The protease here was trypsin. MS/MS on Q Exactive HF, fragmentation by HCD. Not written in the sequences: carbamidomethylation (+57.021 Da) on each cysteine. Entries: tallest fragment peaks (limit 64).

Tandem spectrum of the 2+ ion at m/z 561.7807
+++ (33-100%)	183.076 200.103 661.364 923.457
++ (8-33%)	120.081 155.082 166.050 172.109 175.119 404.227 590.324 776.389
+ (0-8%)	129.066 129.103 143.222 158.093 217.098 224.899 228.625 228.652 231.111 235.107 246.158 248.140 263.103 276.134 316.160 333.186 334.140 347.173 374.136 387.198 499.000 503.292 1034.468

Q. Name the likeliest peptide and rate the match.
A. AQFDASVASAR
Assignment confidence: 0.99

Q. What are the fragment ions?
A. [(200.103, "b(2)"), (183.076, "b(2)-NH3"), (923.457, "y(9)"), (661.364, "y(7)"), (776.389, "y(8)"), (120.081, "F immonium"), (590.324, "y(6)"), (404.227, "y(4)"), (175.119, "y(1)"), (172.109, "a(2)"), (263.103, "internal FD"), (503.292, "y(5)"), (333.186, "y(3)"), (387.198, "y(4)-NH3"), (158.093, "y(1)-NH3"), (347.173, "b(3)"), (235.107, "internal FD-CO"), (246.158, "y(2)"), (248.140, "internal QF-CO"), (276.134, "internal QF"), (334.140, "internal FDA"), (316.160, "y(3)-NH3")]

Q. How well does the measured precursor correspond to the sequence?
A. The error is +0.3 ppm relative to the theoretical m/z of 561.7805.

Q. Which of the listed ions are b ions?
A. b2 and b3.

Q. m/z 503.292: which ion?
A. m/z 503.292 corresponds to y(5), i.e. the last 5 residues (VASAR), charge 1+.

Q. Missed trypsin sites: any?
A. Count: 0.